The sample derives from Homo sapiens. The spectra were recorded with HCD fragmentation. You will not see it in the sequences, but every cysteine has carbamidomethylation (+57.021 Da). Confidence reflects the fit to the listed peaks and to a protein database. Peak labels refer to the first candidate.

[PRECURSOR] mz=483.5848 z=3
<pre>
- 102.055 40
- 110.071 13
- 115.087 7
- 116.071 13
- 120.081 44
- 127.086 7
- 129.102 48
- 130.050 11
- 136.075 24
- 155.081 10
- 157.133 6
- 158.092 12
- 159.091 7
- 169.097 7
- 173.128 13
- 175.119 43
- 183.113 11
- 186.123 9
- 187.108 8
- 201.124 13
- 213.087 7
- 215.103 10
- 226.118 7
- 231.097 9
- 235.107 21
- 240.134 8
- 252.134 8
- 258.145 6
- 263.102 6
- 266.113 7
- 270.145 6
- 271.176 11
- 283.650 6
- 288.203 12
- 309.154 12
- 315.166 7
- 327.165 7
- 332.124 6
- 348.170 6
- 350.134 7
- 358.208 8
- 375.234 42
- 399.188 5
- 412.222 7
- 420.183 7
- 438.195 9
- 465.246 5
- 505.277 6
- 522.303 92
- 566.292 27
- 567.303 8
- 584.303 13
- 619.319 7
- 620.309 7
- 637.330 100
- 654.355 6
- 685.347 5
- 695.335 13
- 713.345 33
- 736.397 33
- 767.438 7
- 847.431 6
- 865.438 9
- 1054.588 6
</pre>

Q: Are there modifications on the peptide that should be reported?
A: No reportable modification.

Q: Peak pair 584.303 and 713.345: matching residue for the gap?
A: The observed gap, 129.042, agrees with the residue mass of glutamate (E), 129.043.

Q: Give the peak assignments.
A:
m/z 175.119: y1 +R
m/z 288.203: y2 +L
m/z 375.234: y3 +S
m/z 522.303: y4 +F
m/z 637.330: y5 +D
m/z 736.397: y6 +V
m/z 865.438: y7 +E
m/z 258.145: b2 +KE
m/z 315.166: b3 +G
m/z 412.222: b4 +P
m/z 584.303: b6 +AT
m/z 713.345: b7 +E
m/z 158.092: y1-17
m/z 271.176: y2-17
m/z 358.208: y3-17
m/z 505.277: y4-17
m/z 619.319: y5-18
m/z 620.309: y5-17
m/z 847.431: y7-18
m/z 240.134: b2-18
m/z 465.246: b5-18
m/z 566.292: b6-18
m/z 283.650: b6-18(2+)
m/z 695.335: b7-18
m/z 348.170: b7-18(2+)
m/z 685.347: a7
m/z 127.086: internal GP-28
m/z 155.081: internal GP
m/z 169.097: internal PA
m/z 173.128: internal SL-28
m/z 183.113: internal SL-18
m/z 187.108: internal VD-28
m/z 201.124: internal SL
m/z 213.087: internal TE-18
m/z 215.103: internal VD
m/z 226.118: internal GPA
m/z 231.097: internal TE
m/z 235.107: internal FS
m/z 252.134: internal PAT-18
m/z 263.102: internal DF
m/z 270.145: internal PAT
m/z 327.165: internal GPAT
m/z 332.124: internal DFS-18
m/z 350.134: internal DFS
m/z 399.188: internal PATE
m/z 102.055: imm E
m/z 120.081: imm F

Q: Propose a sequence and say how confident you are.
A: {"KEGPATEVDFSLR": "very high"}